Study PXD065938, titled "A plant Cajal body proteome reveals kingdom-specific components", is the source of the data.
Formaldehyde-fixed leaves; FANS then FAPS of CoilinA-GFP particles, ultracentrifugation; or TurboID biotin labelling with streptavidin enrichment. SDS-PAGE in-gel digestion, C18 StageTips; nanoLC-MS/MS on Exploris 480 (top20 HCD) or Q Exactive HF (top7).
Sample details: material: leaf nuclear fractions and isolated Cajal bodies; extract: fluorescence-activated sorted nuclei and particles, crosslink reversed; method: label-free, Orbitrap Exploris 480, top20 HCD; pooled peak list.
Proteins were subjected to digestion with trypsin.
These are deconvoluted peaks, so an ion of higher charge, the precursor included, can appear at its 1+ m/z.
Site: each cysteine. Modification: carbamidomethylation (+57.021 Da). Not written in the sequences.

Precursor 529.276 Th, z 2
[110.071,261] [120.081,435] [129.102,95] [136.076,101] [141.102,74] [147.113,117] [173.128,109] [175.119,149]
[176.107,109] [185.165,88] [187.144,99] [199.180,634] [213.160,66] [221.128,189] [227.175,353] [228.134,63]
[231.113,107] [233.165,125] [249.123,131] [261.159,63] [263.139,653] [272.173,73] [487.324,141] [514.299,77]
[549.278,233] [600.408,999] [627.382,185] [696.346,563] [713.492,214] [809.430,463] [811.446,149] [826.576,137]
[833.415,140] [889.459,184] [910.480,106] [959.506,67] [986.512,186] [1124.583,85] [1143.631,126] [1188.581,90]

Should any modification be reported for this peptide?
Modifications to report: none.

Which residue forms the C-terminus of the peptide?
Residue: arginine (R).

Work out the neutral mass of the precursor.
1056.537 Da = 2 × (m/z − 1.00728).

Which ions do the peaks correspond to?
175.119 = y1 +R | 272.173 = y2 +P | 549.278 = y4 +YN | 696.346 = y5 +F | 809.430 = y6 +I | 910.480 = y7 +T | 249.123 = b2 +FT | 231.113 = b2-H2O | 221.128 = a2 | 120.081 = immonium F | 136.076 = immonium Y

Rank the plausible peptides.
FTIFYNPR
P(correct): 0.99

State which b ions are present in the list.
b2.

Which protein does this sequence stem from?
Auxin response factor (LOC104228100, A0A1U7WX33, Nicotiana sylvestris), residues 282 to 289 (other genes whose proteins hold it: 10).

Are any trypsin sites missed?
None were missed.

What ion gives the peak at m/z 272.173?
The peak at m/z 272.173 is y2: the last 2 residues (PR), charge 1+.